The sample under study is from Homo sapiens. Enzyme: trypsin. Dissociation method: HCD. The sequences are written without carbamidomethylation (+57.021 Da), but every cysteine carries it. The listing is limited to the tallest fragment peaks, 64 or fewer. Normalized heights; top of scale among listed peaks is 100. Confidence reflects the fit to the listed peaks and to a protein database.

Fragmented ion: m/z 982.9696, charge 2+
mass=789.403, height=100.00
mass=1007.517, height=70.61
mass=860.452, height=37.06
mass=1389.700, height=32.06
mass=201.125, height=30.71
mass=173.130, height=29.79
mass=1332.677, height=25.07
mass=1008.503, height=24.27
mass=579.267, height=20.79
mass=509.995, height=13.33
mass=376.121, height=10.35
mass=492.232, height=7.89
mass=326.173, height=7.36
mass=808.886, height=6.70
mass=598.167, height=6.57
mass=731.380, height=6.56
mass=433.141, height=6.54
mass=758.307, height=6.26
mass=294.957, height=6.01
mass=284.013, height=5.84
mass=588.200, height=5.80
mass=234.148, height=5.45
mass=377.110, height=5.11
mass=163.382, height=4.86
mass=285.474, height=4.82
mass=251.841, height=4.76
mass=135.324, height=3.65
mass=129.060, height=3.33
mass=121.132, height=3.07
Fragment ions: a2 at 173.130, b2 at 201.125, y2 at 234.148, internal-PQ(deam)V at 326.173, internal-MDE at 376.121, internal-MDEG at 433.141, y4 at 492.232, y5 at 579.267, y7 at 789.403, y15-NH3 2+ at 808.886, y8 at 860.452, y9 at 1007.517, y12 at 1332.677, y13 at 1389.700
Possible peptides:
  TVMDEGPQ(deam)VFAPLSEESK, probability 0.99
Modifications: deamidation on Q8 | Mass error: +8.2 ppm | Explained intensity: 79% | Backbone bonds with an ion: 9 of 17